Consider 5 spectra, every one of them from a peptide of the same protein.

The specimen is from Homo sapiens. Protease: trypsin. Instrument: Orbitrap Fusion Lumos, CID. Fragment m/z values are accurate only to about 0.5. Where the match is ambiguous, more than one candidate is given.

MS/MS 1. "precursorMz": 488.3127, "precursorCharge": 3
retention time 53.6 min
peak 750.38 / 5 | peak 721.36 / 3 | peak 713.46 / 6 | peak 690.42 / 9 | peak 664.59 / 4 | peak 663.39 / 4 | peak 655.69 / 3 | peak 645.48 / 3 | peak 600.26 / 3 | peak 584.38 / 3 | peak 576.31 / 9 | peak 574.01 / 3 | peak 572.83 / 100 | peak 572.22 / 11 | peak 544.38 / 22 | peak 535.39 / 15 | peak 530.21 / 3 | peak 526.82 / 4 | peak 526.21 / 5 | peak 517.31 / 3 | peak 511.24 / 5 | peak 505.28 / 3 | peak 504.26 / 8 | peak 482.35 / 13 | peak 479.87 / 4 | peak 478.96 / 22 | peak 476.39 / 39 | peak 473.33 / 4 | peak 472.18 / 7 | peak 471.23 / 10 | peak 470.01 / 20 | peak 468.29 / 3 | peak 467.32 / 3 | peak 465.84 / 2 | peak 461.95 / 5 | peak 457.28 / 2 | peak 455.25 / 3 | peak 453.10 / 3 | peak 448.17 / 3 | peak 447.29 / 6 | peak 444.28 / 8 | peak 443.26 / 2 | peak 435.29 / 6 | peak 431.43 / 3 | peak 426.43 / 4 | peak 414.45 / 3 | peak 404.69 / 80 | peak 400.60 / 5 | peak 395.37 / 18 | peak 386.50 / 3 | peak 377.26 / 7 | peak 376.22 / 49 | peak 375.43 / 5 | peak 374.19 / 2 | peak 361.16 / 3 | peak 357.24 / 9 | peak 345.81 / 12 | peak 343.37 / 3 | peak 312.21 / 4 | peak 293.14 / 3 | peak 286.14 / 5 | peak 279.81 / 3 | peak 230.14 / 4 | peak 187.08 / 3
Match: LK[TMT6plex]LESSSLK[TMT6plex], probability 95%
Peak assignments: 357.24 b_4++, 376.22 y_1+, 377.26 y_1+ iso1, 443.26 a_2+, 444.28 b_6++, 478.96 b_7-H2O++, 482.35 p-H2O+++, 535.39 b_8-H2O++, 544.38 b_8++, 576.31 y_3+, 584.38 b_3+, 663.39 y_4+, 713.46 b_4+, 750.38 y_5+

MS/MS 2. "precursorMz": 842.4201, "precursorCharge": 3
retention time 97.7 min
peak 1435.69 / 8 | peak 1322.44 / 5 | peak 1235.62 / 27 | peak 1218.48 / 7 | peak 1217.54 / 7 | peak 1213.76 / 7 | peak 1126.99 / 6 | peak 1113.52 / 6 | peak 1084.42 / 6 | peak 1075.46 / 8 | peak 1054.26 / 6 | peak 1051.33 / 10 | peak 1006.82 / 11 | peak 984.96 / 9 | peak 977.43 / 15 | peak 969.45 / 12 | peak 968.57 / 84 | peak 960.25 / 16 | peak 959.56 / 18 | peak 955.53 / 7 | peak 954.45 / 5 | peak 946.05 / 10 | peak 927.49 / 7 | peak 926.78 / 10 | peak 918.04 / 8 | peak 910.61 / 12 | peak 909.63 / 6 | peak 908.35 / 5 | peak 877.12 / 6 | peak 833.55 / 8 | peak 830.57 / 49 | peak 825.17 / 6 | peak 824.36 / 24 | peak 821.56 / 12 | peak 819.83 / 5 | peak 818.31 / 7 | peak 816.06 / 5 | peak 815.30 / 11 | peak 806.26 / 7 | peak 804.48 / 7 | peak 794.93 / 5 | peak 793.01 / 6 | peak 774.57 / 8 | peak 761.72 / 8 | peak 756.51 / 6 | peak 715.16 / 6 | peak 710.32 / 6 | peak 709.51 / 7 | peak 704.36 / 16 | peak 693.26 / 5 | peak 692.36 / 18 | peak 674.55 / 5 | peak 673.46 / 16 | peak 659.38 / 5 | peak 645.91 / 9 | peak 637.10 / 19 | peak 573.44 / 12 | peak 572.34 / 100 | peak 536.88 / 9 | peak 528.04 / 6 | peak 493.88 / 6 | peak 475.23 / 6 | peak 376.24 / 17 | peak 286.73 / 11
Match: EVATEEFNSDISLSDNTTPVK[TMT6plex], probability 99%
Peak assignments: 286.73 y_3++, 376.24 y_1+, 475.23 y_2+, 572.34 y_3+, 573.44 y_3+ iso1, 637.10 y_10-H2O++, 645.91 y_10++, 659.38 b_6+, 673.46 y_4+, 674.55 y_4+ iso1, 709.51 b_13-H2O++, 756.51 y_5-H2O+, 774.57 y_5+, 806.26 b_7+, 918.04 b_17-H2O++, 926.78 b_17++, 968.57 b_18-H2O++, 977.43 b_18++, 1075.46 b_20++, 1113.52 y_18++, 1217.54 b_11-H2O+, 1218.48 b_11-NH3+, 1235.62 b_11+, 1322.44 b_12+, 1435.69 b_13+

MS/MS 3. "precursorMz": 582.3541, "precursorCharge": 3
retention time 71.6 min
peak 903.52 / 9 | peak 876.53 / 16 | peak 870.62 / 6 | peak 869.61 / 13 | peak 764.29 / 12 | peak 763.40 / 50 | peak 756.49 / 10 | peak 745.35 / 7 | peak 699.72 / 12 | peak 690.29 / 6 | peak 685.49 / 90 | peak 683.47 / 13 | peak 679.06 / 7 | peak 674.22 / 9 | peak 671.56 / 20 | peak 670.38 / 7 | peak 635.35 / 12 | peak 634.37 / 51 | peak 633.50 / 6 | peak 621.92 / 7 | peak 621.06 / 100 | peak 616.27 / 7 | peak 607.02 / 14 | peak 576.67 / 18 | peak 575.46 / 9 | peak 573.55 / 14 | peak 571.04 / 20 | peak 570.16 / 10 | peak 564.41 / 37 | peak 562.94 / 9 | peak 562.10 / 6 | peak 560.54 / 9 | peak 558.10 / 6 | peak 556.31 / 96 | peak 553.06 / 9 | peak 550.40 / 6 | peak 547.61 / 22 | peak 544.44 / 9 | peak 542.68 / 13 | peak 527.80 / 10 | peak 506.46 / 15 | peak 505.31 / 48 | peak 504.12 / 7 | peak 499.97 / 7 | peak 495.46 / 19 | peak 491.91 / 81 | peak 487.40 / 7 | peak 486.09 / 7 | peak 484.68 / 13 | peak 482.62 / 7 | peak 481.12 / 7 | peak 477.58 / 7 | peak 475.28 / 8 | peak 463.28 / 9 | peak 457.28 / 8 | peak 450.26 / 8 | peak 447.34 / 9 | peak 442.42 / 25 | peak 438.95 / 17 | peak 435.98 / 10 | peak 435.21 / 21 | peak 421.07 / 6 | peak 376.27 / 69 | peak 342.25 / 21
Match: VK[TMT6plex]GEILLEEEK[TMT6plex], probability 99%
Peak assignments: 376.27 y_1+, 435.21 b_6++, 438.95 y_5++, 457.28 b_2+, 487.40 y_2-H2O+, 491.91 b_7++, 495.46 y_6++, 505.31 y_2+, 506.46 y_2+ iso1, 556.31 b_8++, 576.67 p-H2O+++, 621.06 b_9++, 634.37 y_3+, 635.35 y_3+ iso1, 685.49 b_10++, 745.35 y_4-H2O+, 756.49 b_5+, 763.40 y_4+, 764.29 y_4+ iso1, 869.61 b_6+, 870.62 b_6+ iso1, 876.53 y_5+

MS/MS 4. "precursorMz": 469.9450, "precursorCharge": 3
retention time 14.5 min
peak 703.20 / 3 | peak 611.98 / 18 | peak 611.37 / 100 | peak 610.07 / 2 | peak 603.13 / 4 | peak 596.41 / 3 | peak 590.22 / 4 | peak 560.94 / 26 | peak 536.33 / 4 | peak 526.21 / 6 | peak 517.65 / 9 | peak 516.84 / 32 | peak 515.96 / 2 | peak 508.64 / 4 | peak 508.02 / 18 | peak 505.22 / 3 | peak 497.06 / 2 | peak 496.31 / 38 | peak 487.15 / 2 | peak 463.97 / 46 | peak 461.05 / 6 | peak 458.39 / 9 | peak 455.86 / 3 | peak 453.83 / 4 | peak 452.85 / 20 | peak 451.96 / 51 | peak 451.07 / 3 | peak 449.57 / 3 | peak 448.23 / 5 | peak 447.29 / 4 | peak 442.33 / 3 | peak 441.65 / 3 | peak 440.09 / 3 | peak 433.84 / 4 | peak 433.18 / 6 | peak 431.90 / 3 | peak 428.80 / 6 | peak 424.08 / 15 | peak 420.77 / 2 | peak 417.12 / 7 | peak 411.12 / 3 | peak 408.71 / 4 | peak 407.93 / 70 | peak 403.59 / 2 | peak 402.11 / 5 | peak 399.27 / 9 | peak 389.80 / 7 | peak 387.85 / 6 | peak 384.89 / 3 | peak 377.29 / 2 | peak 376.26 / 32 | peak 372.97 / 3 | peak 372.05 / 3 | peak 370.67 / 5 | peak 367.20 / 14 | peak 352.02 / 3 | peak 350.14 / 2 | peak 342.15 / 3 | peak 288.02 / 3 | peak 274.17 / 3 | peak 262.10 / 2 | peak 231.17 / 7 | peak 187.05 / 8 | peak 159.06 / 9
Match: SVTESGNK[TMT6plex]K[TMT6plex], probability 99%
Peak assignments: 159.06 a_2+, 187.05 b_2+, 288.02 b_3+, 367.20 y_2++, 376.26 y_1+, 377.29 y_1+ iso1, 399.27 b_4-H2O+, 407.93 y_7+++, 417.12 b_4+, 463.97 p-H2O+++, 496.31 y_5++, 516.84 b_8++, 560.94 y_6++, 611.37 y_7++

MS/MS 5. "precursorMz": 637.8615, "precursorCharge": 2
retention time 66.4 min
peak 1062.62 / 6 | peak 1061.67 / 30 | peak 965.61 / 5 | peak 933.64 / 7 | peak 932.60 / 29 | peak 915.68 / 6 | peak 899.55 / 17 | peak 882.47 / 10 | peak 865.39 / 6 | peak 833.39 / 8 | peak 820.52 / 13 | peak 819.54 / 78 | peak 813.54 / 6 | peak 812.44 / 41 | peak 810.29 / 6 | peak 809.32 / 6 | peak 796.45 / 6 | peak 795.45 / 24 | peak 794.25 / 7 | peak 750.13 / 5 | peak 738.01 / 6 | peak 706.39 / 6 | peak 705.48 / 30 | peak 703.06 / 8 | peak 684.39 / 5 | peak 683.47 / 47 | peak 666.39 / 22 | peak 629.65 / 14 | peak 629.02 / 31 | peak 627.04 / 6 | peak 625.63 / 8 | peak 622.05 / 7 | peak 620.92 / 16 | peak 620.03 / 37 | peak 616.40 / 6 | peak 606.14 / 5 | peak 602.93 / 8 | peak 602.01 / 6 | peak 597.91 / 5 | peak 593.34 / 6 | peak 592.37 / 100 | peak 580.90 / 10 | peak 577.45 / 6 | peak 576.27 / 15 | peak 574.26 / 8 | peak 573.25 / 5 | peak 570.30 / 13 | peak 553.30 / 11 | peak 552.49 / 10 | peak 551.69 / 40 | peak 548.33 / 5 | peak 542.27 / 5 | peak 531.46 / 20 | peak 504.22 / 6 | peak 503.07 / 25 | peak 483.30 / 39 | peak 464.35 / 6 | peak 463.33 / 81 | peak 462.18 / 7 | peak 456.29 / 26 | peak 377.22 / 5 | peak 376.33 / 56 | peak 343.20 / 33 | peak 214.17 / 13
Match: NVEINLESK[TMT6plex], probability 99%
Peak assignments: 214.17 b_2+, 343.20 b_3+, 376.33 y_1+, 377.22 y_1+ iso1, 456.29 b_4+, 463.33 y_2+, 464.35 y_2+ iso1, 531.46 y_7++, 553.30 b_5-NH3+, 570.30 b_5+, 580.90 y_8++, 592.37 y_3+, 593.34 y_3+ iso1, 629.02 p-H2O++, 629.65 p-NH3++, 666.39 b_6-NH3+, 683.47 b_6+, 684.39 b_6+ iso1, 705.48 y_4+, 706.39 y_4+ iso1, 795.45 b_7-NH3+, 796.45 b_7-NH3+ iso1, 812.44 b_7+, 813.54 b_7+ iso1, 819.54 y_5+, 820.52 y_5+ iso1, 882.47 b_8-NH3+, 899.55 b_8+, 932.60 y_6+, 933.64 y_6+ iso1, 1061.67 y_7+, 1062.62 y_7+ iso1

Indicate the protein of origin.
Telomere-associated protein RIF1 (RIF1, Q5UIP0).